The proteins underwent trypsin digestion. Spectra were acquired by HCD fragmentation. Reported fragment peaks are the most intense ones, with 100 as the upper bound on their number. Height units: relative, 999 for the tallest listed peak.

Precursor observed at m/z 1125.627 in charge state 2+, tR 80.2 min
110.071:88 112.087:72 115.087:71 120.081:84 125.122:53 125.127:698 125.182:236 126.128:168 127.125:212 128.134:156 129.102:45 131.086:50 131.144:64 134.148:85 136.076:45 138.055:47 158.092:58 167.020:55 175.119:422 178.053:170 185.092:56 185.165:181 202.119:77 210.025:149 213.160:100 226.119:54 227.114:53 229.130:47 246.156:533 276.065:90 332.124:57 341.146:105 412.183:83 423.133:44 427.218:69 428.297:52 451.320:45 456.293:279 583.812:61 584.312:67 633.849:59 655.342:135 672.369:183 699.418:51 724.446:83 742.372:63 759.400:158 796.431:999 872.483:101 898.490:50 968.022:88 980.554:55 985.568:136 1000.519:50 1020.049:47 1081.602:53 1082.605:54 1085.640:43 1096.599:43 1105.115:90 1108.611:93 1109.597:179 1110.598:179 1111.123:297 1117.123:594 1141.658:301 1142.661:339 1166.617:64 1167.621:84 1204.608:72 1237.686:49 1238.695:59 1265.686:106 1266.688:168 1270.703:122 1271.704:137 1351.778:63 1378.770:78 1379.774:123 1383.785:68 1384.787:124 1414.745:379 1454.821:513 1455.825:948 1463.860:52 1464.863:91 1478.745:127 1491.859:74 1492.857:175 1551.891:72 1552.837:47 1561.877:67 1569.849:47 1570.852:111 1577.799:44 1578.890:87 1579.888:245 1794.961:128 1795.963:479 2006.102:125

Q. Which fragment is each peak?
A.
- 112.087: imm(R-NH3)
- 158.092: y1-NH3
- 175.119: y1
- 185.092: SP internal
- 185.165: a2
- 213.160: b2
- 226.119: PQ internal
- 229.130: y2-NH3
- 246.156: y2
- 341.146: PQD internal
- 412.183: PQDA internal
- 427.218: PSLE internal
- 428.297: a4
- 456.293: b4
- 583.812: b11++
- 584.312: b11++ 13C
- 655.342: y6-NH3
- 672.369: y6
- 742.372: y7-NH3
- 759.400: y7
- 796.431: b7
- 872.483: y8
- 980.554: b9
- 985.568: y9
- 1081.602: a10
- 1082.605: a10 13C
- 1109.597: b10
- 1110.598: b10 13C
- 1117.123: p-NH3++
- 1141.658: y11
- 1142.661: y11 13C
- 1166.617: b11
- 1167.621: b11 13C
- 1237.686: a12
- 1238.695: a12 13C
- 1265.686: b12
- 1270.703: y12
- 1271.704: y12 13C
- 1378.770: b13
- 1379.774: b13 13C
- 1383.785: y13
- 1454.821: y14
- 1463.860: a14
- 1464.863: a14 13C
- 1491.859: b14
- 1569.849: y15
- 1578.890: b15
- 1794.961: y17

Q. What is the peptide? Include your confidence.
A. LVSRPQDALEGVILSPSLEAR
Confidence: very strong